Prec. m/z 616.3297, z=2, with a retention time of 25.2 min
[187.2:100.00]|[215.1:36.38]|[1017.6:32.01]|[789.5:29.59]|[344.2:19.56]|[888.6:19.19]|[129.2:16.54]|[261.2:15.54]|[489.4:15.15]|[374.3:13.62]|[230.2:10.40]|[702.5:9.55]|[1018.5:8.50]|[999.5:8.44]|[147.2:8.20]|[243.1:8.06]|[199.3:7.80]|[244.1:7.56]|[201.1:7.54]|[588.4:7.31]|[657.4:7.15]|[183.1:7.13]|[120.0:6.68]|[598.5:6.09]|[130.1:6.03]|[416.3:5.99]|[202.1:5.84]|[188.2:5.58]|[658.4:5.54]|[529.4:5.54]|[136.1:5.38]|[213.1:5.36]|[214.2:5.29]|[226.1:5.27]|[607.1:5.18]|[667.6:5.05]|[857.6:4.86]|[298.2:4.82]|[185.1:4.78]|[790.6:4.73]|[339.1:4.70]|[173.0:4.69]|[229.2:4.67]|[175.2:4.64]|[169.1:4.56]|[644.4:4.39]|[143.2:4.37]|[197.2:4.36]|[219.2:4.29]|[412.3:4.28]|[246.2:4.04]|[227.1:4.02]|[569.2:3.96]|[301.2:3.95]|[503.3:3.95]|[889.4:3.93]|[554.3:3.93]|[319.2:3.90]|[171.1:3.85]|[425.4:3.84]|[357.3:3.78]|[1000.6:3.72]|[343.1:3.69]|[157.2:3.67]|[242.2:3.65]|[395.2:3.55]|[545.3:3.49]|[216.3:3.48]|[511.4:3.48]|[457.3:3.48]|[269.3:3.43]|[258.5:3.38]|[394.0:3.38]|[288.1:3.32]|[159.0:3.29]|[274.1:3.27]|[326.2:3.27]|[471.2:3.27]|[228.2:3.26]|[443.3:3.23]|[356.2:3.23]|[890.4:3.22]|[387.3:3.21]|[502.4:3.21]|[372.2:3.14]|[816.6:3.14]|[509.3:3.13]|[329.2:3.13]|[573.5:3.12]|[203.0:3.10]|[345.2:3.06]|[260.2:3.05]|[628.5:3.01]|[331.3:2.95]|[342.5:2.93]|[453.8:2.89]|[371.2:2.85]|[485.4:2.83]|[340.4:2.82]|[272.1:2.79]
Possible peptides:
1. TLEVSNVDLNK [confident]
Modifications: none
Chemical formula: C52H90N14O20
Explained intensity: 53%
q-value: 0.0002
Source protein: Flagellar hook protein FlgE (flgE, P57422)
Residues: 362-372
Observed mass: 1230.645 Da
Assigned peaks: 147.2 is y1, 261.2 is y2, 374.3 is y3, 489.4 is y4, 588.4 is y5, 702.5 is y6, 789.5 is y7, 888.6 is y8, 1017.6 is y9, 215.1 is b2, 344.2 is b3, 443.3 is b4, 644.4 is b6, 129.2 is y1-H2O, 243.1 is y2-H2O, 999.5 is y9-H2O, 197.2 is b2-H2O, 326.2 is b3-H2O, 187.2 is a2, 790.6 is y7 isotope, 889.4 is y8 isotope, 1018.5 is y9 isotope

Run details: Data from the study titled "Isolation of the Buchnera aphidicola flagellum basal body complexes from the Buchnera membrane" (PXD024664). The specimen is from Buchnera aphidicola str. APS (Acyrthosiphon pisum). Sample conditions: strain: APS (symbiont of Acyrthosiphon pisum); material: Buchnera cells isolated from pea aphids; host: Acyrthosiphon pisum line LSR1, 4th instar. Protein cleavage by trypsin. Instrument used: Orbitrap Fusion. MS2 resolution: low (0.5 m/z tolerance).